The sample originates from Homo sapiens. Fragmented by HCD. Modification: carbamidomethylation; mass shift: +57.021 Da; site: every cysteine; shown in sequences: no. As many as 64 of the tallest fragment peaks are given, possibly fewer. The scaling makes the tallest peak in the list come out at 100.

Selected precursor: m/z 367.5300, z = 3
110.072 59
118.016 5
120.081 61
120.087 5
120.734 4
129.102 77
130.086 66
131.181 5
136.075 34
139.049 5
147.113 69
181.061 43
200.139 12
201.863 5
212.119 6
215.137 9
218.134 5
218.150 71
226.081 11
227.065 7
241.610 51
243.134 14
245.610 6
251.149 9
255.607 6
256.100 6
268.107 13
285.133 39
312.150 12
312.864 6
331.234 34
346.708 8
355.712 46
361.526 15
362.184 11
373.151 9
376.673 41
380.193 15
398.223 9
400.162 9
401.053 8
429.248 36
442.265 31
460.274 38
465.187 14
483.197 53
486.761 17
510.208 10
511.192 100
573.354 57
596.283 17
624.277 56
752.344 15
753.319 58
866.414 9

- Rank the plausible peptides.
  QDFHLEIAK, 99%

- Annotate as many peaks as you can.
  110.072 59 imm H
118.016 5 ?
120.081 61 imm F
120.087 5 ?
120.734 4 ?
129.102 77 y1-H2O
130.086 66 y1-NH3
131.181 5 ?
136.075 34 ?
139.049 5 ?
147.113 69 y1
181.061 43 ?
200.139 12 y2-H2O
201.863 5 ?
212.119 6 ?
215.137 9 int LE-CO
218.134 5 ?
218.150 71 y2
226.081 11 b2-H2O
227.065 7 b2-NH3
241.610 51 ?
243.134 14 int LE
245.610 6 ?
251.149 9 int HL
255.607 6 b4-H2O^2
256.100 6 b4-NH3^2
268.107 13 ?
285.133 39 int FH
312.150 12 b5-H2O^2
312.864 6 ?
331.234 34 y3
346.708 8 y6-H2O^2
355.712 46 y6^2
361.526 15 precursor-H2O^3
362.184 11 int HLE-H2O
373.151 9 b3-H2O
376.673 41 b6-H2O^2
380.193 15 int HLE
398.223 9 ?
400.162 9 int DFH
401.053 8 ?
429.248 36 y7^2
442.265 31 y4-H2O
460.274 38 y4
465.187 14 ?
483.197 53 ?
486.761 17 y8^2
510.208 10 b4-H2O
511.192 100 b4-NH3
573.354 57 y5
596.283 17 ?
624.277 56 b5-NH3
752.344 15 b6-H2O
753.319 58 b6-NH3
866.414 9 ?

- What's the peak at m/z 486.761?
  Identity of m/z 486.761: y8^2 - the last 8 residues (DFHLEIAK), charge 2+.

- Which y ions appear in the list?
  y1, y2, y3, y4, y5, y6, y7 and y8.

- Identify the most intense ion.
  m/z 511.192 represents b4-NH3, namely the first 4 residues (QDFH), charge 1+ after loss of ammonia.

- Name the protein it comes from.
  Twinfilin-2 (TWF2, Q6IBS0), residues 285 to 293.